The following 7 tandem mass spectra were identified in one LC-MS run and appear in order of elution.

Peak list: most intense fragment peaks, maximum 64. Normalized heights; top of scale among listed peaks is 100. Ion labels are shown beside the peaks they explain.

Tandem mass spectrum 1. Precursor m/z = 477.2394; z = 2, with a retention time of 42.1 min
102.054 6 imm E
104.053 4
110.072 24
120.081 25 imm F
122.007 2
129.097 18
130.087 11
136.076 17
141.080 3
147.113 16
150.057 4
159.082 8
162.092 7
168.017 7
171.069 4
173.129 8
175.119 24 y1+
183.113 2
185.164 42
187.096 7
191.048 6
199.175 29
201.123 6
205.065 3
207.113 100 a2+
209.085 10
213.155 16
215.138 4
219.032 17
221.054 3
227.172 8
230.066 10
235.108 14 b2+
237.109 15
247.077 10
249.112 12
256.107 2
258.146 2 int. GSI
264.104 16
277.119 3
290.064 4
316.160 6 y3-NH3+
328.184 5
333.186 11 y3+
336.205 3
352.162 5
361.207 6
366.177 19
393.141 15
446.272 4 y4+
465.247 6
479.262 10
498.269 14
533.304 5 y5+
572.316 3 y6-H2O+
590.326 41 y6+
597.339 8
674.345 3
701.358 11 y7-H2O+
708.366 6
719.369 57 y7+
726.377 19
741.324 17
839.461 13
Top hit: SFEGSISAR
Confidence: very strong
Modifications: none
Elemental formula: C40H64N12O15
Bond coverage: 6 of 8
Protein match: Nucleolin (NCL, P15771)
Position in protein: 572-580
Measured neutral mass: 952.464 Da

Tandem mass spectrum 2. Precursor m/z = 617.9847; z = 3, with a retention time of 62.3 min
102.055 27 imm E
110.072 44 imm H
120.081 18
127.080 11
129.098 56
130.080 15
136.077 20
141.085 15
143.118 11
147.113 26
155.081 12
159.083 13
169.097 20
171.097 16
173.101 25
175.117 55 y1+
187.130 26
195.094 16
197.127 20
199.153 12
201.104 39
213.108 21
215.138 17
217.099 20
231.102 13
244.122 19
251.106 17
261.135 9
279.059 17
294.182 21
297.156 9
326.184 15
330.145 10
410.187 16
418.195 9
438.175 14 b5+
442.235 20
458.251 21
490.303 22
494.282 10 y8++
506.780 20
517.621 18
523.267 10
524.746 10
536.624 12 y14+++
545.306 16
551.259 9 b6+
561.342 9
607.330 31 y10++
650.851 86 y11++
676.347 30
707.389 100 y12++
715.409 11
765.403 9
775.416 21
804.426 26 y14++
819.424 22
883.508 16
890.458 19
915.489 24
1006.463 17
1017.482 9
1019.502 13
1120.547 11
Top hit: GGEGHLSPERDEVSLLR selected as M+1
Confidence: strong
Modifications: none
Elemental formula: C77H127N25O28
Bond coverage: 6 of 16
Protein match: Early endosome antigen 1 (EEA1, A0A8V0YKN1)
Position in protein: 114-130
Measured neutral mass: 1850.932 Da (M+1 peak)

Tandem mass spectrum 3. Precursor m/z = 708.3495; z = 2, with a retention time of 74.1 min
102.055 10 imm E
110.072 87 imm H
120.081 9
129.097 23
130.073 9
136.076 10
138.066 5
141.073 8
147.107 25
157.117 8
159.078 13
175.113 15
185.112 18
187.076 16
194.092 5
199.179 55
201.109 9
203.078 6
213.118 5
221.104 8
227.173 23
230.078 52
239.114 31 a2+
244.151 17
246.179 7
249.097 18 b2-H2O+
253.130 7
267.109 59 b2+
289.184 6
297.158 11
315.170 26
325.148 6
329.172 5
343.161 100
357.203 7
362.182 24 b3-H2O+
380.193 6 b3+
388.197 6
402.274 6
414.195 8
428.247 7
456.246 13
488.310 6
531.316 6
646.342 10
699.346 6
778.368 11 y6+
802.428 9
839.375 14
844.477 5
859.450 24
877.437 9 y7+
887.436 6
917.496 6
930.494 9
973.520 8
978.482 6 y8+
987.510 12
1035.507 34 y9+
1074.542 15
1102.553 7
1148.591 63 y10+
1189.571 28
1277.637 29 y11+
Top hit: HELGTVC[+45.9877]VQNLR selected as M+1
Confidence: very strong
Modifications: methylthio (MMTS) blocking on C7
Elemental formula: C58H99N19O18S2
Bond coverage: 6 of 11
Measured neutral mass: 1414.684 Da (M+1 peak)

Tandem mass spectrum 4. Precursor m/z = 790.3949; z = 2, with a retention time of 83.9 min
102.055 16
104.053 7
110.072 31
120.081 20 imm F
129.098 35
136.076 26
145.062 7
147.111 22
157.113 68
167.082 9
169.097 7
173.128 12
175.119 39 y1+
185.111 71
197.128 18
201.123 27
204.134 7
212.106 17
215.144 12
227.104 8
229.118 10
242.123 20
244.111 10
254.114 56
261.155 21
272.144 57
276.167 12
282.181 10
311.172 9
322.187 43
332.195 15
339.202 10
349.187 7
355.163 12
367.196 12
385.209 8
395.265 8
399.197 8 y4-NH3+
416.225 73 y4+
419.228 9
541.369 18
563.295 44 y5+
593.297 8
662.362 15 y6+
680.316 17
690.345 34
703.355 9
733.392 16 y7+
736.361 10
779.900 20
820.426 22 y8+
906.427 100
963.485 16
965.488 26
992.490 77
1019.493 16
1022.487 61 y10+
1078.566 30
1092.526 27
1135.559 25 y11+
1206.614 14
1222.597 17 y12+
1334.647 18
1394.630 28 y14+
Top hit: LAN[+0.9840]GSLDSSAVFPGSR selected as M+1
Confidence: strong
Modifications: deamidation on N3
Elemental formula: C67H107N19O25
Bond coverage: 10 of 15
Protein match: Serine/threonine-protein kinase 10 (STK10, F1NBT0)
Position in protein: 466-481
Measured neutral mass: 1578.775 Da (M+1 peak)

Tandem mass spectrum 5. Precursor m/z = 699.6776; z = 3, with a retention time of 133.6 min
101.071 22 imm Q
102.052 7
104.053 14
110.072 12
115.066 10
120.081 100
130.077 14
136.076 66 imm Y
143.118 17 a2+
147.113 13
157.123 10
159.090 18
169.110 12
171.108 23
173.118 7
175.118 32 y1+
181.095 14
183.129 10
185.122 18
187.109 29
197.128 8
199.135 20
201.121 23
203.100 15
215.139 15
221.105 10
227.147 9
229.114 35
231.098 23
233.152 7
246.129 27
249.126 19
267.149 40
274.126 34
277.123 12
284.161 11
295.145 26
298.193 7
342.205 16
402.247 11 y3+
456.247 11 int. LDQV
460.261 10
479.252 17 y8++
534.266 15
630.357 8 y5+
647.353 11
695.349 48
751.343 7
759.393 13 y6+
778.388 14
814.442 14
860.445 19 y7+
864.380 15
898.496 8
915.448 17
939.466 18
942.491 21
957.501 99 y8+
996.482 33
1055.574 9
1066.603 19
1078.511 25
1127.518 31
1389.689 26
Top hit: VASSC[+45.9877]GAIQYIPTELDQVR selected as M+1
Confidence: strong
Modifications: methylthio (MMTS) blocking on C5
Elemental formula: C89H146N24O30S2
Bond coverage: 6 of 18
Protein match: Eukaryotic translation initiation factor 3 subunit M (EIF3M, Q5ZJ64)
Position in protein: 130-148
Measured neutral mass: 2096.011 Da (M+1 peak)

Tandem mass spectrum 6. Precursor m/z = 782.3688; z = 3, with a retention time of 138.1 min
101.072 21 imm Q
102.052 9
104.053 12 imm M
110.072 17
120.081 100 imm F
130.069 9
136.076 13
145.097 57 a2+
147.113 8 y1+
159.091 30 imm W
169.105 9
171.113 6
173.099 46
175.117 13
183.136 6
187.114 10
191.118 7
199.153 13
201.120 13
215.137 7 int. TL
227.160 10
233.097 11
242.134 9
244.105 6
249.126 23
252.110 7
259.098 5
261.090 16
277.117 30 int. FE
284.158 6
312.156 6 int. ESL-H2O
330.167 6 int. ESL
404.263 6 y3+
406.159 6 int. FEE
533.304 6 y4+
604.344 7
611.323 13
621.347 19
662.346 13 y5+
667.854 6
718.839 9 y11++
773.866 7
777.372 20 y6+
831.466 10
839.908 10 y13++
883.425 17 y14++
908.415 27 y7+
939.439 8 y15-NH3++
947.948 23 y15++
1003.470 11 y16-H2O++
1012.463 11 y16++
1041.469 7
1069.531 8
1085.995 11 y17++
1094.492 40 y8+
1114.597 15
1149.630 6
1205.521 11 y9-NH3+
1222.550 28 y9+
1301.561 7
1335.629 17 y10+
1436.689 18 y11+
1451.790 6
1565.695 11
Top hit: TAFEESLETLQWMDEETRK selected as M+2
Confidence: very strong
Modifications: none
Elemental formula: C101H155N25O37S
Bond coverage: 15 of 18
Measured neutral mass: 2344.085 Da (M+2 peak)

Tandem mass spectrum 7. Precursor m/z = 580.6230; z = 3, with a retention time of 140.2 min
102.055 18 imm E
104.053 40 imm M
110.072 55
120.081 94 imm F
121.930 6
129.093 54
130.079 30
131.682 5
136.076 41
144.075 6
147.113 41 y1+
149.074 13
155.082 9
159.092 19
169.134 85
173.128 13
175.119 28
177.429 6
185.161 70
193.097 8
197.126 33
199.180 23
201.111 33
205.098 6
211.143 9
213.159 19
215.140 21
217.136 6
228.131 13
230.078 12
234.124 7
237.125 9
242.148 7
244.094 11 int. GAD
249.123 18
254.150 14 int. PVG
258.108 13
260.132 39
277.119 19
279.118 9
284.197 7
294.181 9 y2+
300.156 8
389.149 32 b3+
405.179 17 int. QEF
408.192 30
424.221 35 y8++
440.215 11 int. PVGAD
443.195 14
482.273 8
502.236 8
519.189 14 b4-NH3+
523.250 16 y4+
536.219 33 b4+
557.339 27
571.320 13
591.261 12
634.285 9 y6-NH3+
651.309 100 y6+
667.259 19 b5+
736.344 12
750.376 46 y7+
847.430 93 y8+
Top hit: MQEFMILPVGADNFK
Confidence: very strong
Modifications: none
Elemental formula: C79H122N18O22S2
Bond coverage: 9 of 14
Measured neutral mass: 1738.847 Da

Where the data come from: The sample is from Gallus gallus. Spleen homogenized in SDS buffer, FASP digestion with trypsin/LysC after TCEP reduction and MMTS alkylation; nanoAcquity UPLC RP-18 160 min gradient, Q Exactive, data-dependent top-12 MS/MS, label-free quantification. Enzymatic digestion was performed using trypsin. The data come from Q Exactive.